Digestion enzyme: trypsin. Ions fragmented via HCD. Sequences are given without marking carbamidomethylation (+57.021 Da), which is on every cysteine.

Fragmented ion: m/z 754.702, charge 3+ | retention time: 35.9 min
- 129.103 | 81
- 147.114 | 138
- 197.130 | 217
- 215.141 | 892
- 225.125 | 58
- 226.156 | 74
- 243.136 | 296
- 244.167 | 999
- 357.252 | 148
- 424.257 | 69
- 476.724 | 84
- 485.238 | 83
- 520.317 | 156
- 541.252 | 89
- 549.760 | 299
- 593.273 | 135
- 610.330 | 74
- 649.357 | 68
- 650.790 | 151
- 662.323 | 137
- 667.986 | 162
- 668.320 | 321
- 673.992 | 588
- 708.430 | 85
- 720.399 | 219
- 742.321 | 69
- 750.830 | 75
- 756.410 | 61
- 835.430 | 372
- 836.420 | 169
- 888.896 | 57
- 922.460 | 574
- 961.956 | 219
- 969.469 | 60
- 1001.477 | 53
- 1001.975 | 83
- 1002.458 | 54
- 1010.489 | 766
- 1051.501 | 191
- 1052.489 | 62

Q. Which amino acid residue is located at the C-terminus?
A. K, lysine.

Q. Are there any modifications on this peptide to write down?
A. Negative.

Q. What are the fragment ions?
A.
147.114  y(1) +K
244.167  y(2) +P
357.252  y(3) +L
520.317  y(4) +Y
649.357  y(5) +E
720.399  y(6) +A
835.430  y(7) +D
922.460  y(8) +S
1051.501  y(9) +E
961.956  y(18)^2
1010.489  y(19)^2 +P
673.992  y(19)^3
243.136  b(2) +EL
129.103  y(1)-18
226.156  y(2)-18
1001.477  y(19)-18^2
1001.975  y(19)-17^2
225.125  b(2)-18
215.141  a(2)
424.257  internal-PPTK

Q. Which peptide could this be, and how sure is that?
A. ELPPTKGETSGNESDAEYLPK
Chance of being right: 99%